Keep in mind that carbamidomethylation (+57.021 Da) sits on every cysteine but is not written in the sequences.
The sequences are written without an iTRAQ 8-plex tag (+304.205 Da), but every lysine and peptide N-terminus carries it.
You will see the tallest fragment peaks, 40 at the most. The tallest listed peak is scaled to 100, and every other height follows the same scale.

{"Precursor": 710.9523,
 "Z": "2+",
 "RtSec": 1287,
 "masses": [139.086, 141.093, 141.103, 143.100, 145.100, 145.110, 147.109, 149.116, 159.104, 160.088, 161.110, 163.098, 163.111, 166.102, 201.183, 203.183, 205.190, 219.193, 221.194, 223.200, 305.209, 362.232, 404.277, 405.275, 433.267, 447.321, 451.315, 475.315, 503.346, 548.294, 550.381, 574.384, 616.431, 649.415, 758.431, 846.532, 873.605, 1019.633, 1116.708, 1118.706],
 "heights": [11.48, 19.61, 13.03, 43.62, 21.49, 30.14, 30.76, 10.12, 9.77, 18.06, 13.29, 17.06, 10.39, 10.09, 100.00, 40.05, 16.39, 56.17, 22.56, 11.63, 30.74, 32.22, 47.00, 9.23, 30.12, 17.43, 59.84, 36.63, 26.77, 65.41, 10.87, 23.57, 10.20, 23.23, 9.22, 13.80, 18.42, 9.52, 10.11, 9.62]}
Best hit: QDPILVK (0.98)
Chemical formula: C51[13C]14H113N15[15N]2O17; Precursor mass error: -0.7 ppm; Matched intensity: 23%; Bond coverage: 5 of 6; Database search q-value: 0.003; Protein match: Methyl-accepting chemotaxis protein (MAE_08230, B0JQI6); Location: 34-40; Protein's organism: Microcystis aeruginosa; Precursor neutral mass: 1419.890 Da; Stretches of unproven order: P3-I4
Peaks accounted for:
tag ion 305.209
a1 405.275
b1 433.267
y1 451.315
b2 548.294
y2 550.381
b4 758.431
y5 873.605

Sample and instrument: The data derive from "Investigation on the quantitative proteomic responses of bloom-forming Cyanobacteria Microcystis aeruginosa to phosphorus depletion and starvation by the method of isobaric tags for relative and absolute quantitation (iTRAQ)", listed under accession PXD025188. Sample source (organism): Microcystis aeruginosa. Experimental condition: strain: FACHB-905; material: cells; medium: BG-11 with varied phosphorus; time: 7 days; mixed conditions: phosphorus 5.4 mg/L (2 replicates), 0.054 mg/L (3 replicates), 0 mg/L (3 replicates); fraction: SCX fraction 6. Proteolytic enzyme: trypsin. Acquired on Q Exactive HF with HCD.